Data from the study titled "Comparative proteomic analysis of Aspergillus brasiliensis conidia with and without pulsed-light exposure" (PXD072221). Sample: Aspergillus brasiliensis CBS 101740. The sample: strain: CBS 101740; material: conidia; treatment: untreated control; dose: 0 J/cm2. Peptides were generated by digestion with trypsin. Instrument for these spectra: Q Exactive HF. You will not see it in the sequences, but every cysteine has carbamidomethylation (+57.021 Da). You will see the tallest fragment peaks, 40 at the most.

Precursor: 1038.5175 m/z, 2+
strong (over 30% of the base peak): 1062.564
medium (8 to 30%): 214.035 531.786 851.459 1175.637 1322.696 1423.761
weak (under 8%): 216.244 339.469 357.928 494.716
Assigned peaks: 851.459 y7, 1062.564 y10, 531.786 y10^2+, 1175.637 y11, 1322.696 y12, 1423.761 y13
Top candidate: STMFDATFIPGGPHVETLR, 90%
PTMs: none | Mass error: +2.8 ppm | Explained intensity: 80% | Bond coverage: 5 of 18 | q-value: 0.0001 | Protein match: Catalase (ASPBRDRAFT_130627, A0A1L9UD77) | Organism: Aspergillus brasiliensis | Observed mass: 2075.020 Da | Order taken from the database: S1-A6, P10-G12, P13-R19